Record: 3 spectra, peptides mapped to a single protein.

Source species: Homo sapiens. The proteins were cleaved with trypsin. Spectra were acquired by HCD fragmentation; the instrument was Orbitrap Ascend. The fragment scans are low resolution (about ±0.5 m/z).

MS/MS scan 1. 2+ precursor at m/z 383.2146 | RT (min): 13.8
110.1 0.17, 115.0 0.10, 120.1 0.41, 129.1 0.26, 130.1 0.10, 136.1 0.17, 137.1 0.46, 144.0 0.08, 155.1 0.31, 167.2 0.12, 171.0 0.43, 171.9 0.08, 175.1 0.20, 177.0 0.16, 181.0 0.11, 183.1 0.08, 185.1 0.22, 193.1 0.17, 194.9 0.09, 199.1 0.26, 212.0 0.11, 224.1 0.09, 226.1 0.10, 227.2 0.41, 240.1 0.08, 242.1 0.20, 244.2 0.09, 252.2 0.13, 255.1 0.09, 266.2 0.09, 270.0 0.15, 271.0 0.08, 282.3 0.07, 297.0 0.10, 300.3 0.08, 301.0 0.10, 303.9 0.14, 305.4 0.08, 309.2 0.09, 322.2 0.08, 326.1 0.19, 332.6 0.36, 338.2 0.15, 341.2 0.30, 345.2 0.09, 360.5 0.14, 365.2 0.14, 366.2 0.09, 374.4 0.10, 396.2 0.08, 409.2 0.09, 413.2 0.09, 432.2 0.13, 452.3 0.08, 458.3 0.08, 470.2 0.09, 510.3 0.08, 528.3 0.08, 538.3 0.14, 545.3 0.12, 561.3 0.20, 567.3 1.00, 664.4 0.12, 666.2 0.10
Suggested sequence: TPPEVSK[Label:13C(6)15N(2)] [0.99]
Assigned peaks: 137.1 = y1-H2O+; 155.1 = y1+; 171.0 = a2+; 181.0 = b2-H2O+; 199.1 = b2+; 224.1 = y2-H2O+; 242.1 = y2+; 332.6 = y6++; 341.2 = y3+; 374.4 = prec-H2O++; 452.3 = y4-H2O+; 470.2 = y4+; 567.3 = y5+; 664.4 = y6+

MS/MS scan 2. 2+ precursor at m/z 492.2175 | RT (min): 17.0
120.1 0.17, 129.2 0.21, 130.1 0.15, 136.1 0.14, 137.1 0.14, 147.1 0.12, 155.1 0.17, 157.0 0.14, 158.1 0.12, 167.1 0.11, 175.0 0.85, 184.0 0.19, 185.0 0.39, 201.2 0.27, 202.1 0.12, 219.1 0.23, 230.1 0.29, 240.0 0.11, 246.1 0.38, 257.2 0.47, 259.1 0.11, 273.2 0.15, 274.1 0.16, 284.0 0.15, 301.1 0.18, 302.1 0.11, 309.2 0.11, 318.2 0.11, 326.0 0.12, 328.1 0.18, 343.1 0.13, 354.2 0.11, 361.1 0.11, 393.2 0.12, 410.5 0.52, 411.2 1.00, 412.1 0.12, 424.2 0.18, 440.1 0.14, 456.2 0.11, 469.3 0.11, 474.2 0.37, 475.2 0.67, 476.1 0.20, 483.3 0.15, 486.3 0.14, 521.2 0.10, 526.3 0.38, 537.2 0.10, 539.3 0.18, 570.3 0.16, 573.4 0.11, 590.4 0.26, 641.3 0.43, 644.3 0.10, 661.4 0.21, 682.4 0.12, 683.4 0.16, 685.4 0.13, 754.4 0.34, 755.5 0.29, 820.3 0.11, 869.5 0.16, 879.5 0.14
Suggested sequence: NDLDDPER[Label:13C(6)15N(4)] [0.99]
Assigned peaks: 167.1 = y1-H2O+; 185.0 = y1+; 230.1 = b2+; 343.1 = b3+; 411.2 = y3+; 412.1 = y3+ iso1; 440.1 = b4-H2O+; 483.3 = prec-H2O++; 526.3 = y4+; 641.3 = y5+; 754.4 = y6+; 869.5 = y7+

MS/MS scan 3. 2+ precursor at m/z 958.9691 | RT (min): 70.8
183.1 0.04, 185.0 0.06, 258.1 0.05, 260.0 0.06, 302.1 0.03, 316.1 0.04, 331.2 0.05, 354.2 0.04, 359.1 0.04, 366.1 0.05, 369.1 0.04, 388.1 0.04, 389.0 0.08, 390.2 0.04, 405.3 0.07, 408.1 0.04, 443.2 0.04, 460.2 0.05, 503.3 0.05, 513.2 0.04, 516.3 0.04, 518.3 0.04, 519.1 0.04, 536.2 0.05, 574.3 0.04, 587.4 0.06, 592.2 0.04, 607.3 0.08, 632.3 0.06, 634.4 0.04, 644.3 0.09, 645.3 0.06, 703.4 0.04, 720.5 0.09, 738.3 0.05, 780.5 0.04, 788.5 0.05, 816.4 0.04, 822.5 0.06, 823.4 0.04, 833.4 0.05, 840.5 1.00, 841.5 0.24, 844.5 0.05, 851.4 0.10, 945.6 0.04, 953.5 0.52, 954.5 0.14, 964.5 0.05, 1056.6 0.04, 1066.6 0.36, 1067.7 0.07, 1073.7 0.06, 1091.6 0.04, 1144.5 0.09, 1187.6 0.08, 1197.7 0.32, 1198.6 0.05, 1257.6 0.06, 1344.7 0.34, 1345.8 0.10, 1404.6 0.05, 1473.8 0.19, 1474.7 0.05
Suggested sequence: SMFFFLAQTEQGDIFK[Label:13C(6)15N(2)] [0.99]
Assigned peaks: 302.1 = y2+; 366.1 = b3+; 587.4 = y5+; 632.3 = a5+; 816.4 = a7+; 945.6 = y8+; 1144.5 = y10+; 1257.6 = y11+; 1404.6 = y12+

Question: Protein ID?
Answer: Splicing factor 3B subunit 3 (SF3B3, Q15393).

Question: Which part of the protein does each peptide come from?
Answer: NDLDDPER (276-283), SMFFFLAQTEQGDIFK (297-312), TPPEVSK (1200-1206).

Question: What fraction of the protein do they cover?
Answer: Residues covered: 31; residues in the protein: 1217; coverage: 3%.